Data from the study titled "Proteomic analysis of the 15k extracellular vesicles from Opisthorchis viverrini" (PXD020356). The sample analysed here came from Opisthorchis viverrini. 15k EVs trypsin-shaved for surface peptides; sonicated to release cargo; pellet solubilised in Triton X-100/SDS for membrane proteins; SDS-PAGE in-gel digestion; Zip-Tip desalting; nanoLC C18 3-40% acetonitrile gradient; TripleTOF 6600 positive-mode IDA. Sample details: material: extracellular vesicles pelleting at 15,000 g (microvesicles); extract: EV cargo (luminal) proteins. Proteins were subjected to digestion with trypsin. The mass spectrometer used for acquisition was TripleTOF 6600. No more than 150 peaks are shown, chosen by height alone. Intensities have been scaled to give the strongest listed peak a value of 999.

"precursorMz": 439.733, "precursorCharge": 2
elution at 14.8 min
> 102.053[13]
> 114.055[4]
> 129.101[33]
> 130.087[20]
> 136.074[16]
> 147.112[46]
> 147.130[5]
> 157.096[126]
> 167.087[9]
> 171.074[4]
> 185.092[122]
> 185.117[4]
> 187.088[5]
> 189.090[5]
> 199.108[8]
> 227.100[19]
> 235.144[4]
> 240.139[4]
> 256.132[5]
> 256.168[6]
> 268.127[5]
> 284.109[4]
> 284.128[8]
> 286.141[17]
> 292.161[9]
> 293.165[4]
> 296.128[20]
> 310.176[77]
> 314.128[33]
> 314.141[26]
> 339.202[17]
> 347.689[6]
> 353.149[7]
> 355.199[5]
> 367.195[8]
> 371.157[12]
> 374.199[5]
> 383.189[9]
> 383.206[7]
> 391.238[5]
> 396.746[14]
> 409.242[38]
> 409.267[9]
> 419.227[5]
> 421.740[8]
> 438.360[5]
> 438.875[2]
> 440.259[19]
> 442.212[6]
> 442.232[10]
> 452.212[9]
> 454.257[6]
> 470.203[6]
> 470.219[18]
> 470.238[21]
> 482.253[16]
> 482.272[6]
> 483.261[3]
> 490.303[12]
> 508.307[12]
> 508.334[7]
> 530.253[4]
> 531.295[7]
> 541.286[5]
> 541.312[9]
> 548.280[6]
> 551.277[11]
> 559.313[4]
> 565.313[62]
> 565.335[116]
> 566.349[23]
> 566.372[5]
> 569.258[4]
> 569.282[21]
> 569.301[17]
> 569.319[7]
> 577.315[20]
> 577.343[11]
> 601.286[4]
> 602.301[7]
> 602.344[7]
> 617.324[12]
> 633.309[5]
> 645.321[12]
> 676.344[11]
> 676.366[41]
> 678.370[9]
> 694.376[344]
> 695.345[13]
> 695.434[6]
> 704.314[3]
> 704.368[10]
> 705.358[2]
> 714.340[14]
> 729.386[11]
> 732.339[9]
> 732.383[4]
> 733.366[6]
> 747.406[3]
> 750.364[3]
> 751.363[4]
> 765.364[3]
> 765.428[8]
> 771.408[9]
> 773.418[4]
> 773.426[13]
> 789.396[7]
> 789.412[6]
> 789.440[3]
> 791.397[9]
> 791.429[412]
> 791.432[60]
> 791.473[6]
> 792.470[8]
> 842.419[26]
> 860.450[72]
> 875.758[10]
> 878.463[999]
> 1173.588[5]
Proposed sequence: SPEGVVYK [0.99]
Elemental formula: C40H63N9O13
Explained intensity: 75%
Backbone bonds with an ion: 7 of 7
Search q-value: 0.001
Observed mass: 877.451 Da
Order not shown by the fragments: none
Fragment ions:
- y1, 147.112
- y2, 310.176
- y3, 409.242
- y4, 508.307
- y5, 565.335
- y6, 694.376
- y6^2, 347.689
- y7, 791.429
- b2, 185.092
- b3, 314.141
- b4, 371.157
- b5, 470.219
- b6, 569.301
- y1-18, 129.101
- y1-17, 130.087
- y4-18, 490.303
- y6-18, 676.366
- y7-18, 773.426
- b3-18, 296.128
- b4-18, 353.149
- b5-18, 452.212
- b6-18, 551.277
- b7-18, 714.340
- a2, 157.096
- a3, 286.141
- a5, 442.232
- p, 878.463
- int(GVV), 256.168
- int(PEGV), 383.189
- int(GVVY), 419.227
- int(PEGVVY), 645.321
- imm. E, 102.053
- imm. Y, 136.074